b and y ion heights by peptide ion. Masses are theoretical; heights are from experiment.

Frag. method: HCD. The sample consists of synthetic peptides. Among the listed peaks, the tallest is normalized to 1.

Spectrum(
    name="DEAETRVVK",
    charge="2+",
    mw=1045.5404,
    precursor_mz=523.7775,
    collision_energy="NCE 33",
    mz=[147.1128, 245.0768, 246.1812, 316.1139, 351.6563, 401.1905, 401.7427, 466.2640, 602.3984, 731.4410, 801.3737, 802.4781, 900.4421],
    abundance=[1.00, 0.42, 0.09, 0.09, 0.12, 0.07, 0.27, 0.31, 0.15, 0.16, 0.17, 0.40, 0.20],
    ion=["y1", "b2", "y2", "b3", "b6^2", "b7^2", "y7^2", "y8^2", "y5", "y6", "b7", "y7", "b8"]
)

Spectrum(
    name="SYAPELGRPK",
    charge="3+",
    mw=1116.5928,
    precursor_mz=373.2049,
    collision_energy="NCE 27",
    mz=[244.1656, 251.1026, 285.6897, 322.1397, 350.2110, 398.7374, 434.2560, 457.2881, 570.3722, 699.4148, 796.4676],
    abundance=[0.03, 0.18, 0.02, 0.03, 0.01, 1.00, 0.28, 0.25, 0.39, 0.35, 0.07],
    ion=["y2", "b2", "y5^2", "b3", "y6^2", "y7^2", "y8^2", "y4", "y5", "y6", "y7"]
)

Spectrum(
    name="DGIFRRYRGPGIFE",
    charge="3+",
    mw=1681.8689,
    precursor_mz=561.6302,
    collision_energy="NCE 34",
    mz=[148.0604, 295.1288, 373.2088, 532.7911, 547.7907, 561.3018, 638.3389, 694.8809, 699.3755, 745.4104, 768.4152],
    abundance=[1.00, 0.90, 0.05, 0.11, 0.05, 0.26, 0.32, 0.47, 0.05, 0.05, 0.16],
    ion=["y1", "y2", "b6^2", "b8^2", "y9^2", "b9^2", "b11^2", "b12^2", "y11^2", "b6", "b13^2"]
)

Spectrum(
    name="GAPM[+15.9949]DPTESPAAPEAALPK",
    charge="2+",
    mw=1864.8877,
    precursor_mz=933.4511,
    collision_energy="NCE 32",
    mz=[147.1128, 226.1186, 244.1656, 357.2496, 373.1540, 428.2867, 482.7767, 488.1810, 499.3239, 526.2928, 585.2337, 628.3665, 686.2814, 689.8643, 725.4192, 747.3777, 796.4564, 815.3240, 820.8954, 867.4935, 869.4218, 902.3560, 904.9404, 964.5462, 1051.5782, 1070.4459, 1141.4830, 1180.6208, 1281.6685, 1378.7213, 1493.7482, 1509.6526, 1622.7367, 1640.7836],
    abundance=[0.08, 0.08, 1.00, 0.15, 0.07, 0.09, 0.01, 0.10, 0.12, 0.01, 0.02, 0.01, 0.03, 0.16, 0.62, 0.02, 0.14, 0.07, 0.01, 0.06, 0.82, 0.06, 0.01, 0.81, 0.51, 0.01, 0.07, 0.12, 0.10, 0.65, 0.19, 0.02, 0.01, 0.02],
    ion=["y1", "b3", "y2", "y3", "b4", "y4", "y10^2", "b5", "y5", "y11^2", "b6", "y6", "b7", "y14^2", "y7", "y15^2", "y8", "b8", "y16^2", "y9", "y17^2", "b9", "y18^2", "y10", "y11", "b11", "b12", "y12", "y13", "y14", "y15", "b16", "b17", "y16"]
)

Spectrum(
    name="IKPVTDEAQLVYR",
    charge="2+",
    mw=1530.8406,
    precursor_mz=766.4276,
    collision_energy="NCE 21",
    mz=[175.1190, 242.1863, 338.1823, 437.2507, 539.3552, 645.8381, 654.3821, 678.3933, 709.8856, 749.4304, 783.4247, 878.4730, 993.5000, 1094.5476, 1095.6045, 1193.6161, 1290.6688],
    abundance=[0.01, 0.26, 0.03, 0.02, 0.01, 1.00, 0.02, 0.01, 0.08, 0.02, 0.01, 0.03, 0.03, 0.08, 0.01, 0.01, 0.64],
    ion=["y1", "b2", "y2", "y3", "b5", "y11^2", "b6", "y5", "y12^2", "y6", "b7", "y7", "y8", "y9", "b10", "y10", "y11"]
)

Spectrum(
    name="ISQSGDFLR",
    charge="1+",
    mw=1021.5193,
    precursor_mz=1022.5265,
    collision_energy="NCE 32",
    mz=[175.1190, 288.2030, 435.2714, 550.2984, 588.2624, 607.3198, 694.3519, 735.3308, 822.4105, 848.4149, 909.4424],
    abundance=[0.51, 0.06, 1.00, 0.04, 0.10, 0.05, 0.06, 0.08, 0.05, 0.04, 0.04],
    ion=["y1", "y2", "y3", "y4", "b6", "y5", "y6", "b7", "y7", "b8", "y8"]
)

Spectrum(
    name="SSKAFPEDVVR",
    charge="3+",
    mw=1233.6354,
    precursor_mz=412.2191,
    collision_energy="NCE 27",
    mz=[175.0713, 175.1190, 274.1874, 303.1663, 309.6659, 357.6927, 373.2558, 374.2034, 431.2269, 488.2827, 521.2719, 530.7929, 574.3090, 617.3253, 618.3246, 714.3781, 747.3672, 861.4465, 862.3941, 932.4836],
    abundance=[0.05, 0.16, 0.27, 0.05, 0.11, 0.33, 0.37, 0.14, 0.02, 1.00, 0.77, 0.06, 0.04, 0.41, 0.14, 0.16, 0.02, 0.03, 0.07, 0.04],
    ion=["b2", "y1", "y2", "b3", "b6^2", "y6^2", "y3", "b4", "y7^2", "y4", "b5", "y9^2", "y10^2", "y5", "b6", "y6", "b7", "y7", "b8", "y8"]
)

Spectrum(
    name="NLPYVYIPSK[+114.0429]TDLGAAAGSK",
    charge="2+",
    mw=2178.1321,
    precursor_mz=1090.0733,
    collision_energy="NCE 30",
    mz=[147.1128, 228.1343, 291.1663, 325.1870, 362.2034, 433.2405, 488.2504, 504.2776, 561.2991, 587.3188, 658.8439, 674.3832, 715.3859, 750.3821, 789.4101, 846.4518, 863.4662, 890.4578, 976.5098, 1132.5957, 1219.6277, 1316.6804, 1429.7645, 1592.8279, 1691.8962, 1952.0123],
    abundance=[0.01, 0.06, 0.04, 0.09, 0.03, 0.04, 0.07, 0.04, 0.08, 0.15, 0.12, 0.09, 0.03, 0.20, 0.05, 0.04, 0.15, 0.06, 0.19, 0.02, 0.03, 1.00, 0.14, 0.15, 0.03, 0.01],
    ion=["y1", "b2", "y3", "b3", "y4", "y5", "b4", "y6", "y7", "b5", "y13^2", "y8", "y14^2", "b6", "y9", "y16^2", "b7", "y10", "y18^2", "y11", "y12", "y13", "y14", "y15", "y16", "y18"]
)